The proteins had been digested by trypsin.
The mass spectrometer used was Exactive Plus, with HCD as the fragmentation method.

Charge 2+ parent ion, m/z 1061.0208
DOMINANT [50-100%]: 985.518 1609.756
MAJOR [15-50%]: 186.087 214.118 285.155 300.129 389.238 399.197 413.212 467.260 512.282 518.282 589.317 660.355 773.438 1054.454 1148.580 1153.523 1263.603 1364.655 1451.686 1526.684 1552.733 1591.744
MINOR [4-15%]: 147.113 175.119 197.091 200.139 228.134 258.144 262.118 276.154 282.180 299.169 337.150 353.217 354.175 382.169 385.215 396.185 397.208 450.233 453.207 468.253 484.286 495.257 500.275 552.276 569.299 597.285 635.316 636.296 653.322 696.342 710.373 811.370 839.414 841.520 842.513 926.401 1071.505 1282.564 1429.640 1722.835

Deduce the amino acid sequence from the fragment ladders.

Precursor m/z 1061.0208 at 2+ works out to 2120.027 Da neutral mass.

y-ion ladder, read starting at the C-terminus, from H2O plus a proton (19.018):
y1 147.113: +128.095 = K
y2 276.154: +129.041 = E
y3 389.238: +113.084 = L/I
y4 518.282: +129.044 = E
y5 589.317: +71.035 = A
y6 660.355: +71.038 = A
y7 773.438: +113.083 = L/I
y9 985.518: +212.080 = a gap that may be D + P (this step gives no order)
y10 1148.580: +163.062 = Y
y11 1263.603: +115.023 = D
y12 1364.655: +101.052 = T
y13 1451.686: +87.031 = S
y14 1552.733: +101.047 = T
y15 1609.756: +57.023 = G
y16 1722.835: +113.079 = L/I
Difference between MH+ and the last y ion: 398.20 = a gap, not read here

b series, read from the N-terminus, starting from a proton (1.007):
b2 214.118: +213.111 = a gap that may be G + R, or N + V (this step gives no order)
b3 285.155: +71.037 = A
b4 399.197: +114.042 = N
b5 512.282: +113.085 = L/I
b6 569.299: +57.017 = G

Together the steps give [213.111]ANLGTSTDY[212.080]LAAELEK, with each open stretch written as its mass. L = Leu or Ile.

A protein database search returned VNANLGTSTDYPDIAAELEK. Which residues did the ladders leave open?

213.111 = VN (calculated 213.111)
212.080 = PD (calculated 212.080)
The whole peptide comes to 2120.027 Da, against 2120.027 measured.

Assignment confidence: confident, 99%
Interpreted peaks:
  147.11 y1
  186.09 int NA
  197.09 b2-NH3
  200.14 int NL-CO
  214.12 b2
  228.13 int NL
  258.14 y2-H2O
  276.15 y2
  285.16 b3
  299.17 int ANL
  300.13 int NAN
  382.17 b4-NH3
  389.24 y3
  397.21 int PDIA
  399.20 b4
  413.21 int NANL
  484.29 a5
  495.26 b5-NH3
  500.28 y4-H2O
  512.28 b5
  518.28 y4
  552.28 b6-NH3
  569.30 b6
  589.32 y5
  597.29 int PDIAAE
  653.32 b7-NH3
  660.36 y6
  773.44 y7
  985.52 y9
  1148.58 y10
  1263.60 y11
  1364.66 y12
  1451.69 y13
  1552.73 y14
  1591.74 y15-H2O
  1609.76 y15
  1722.84 y16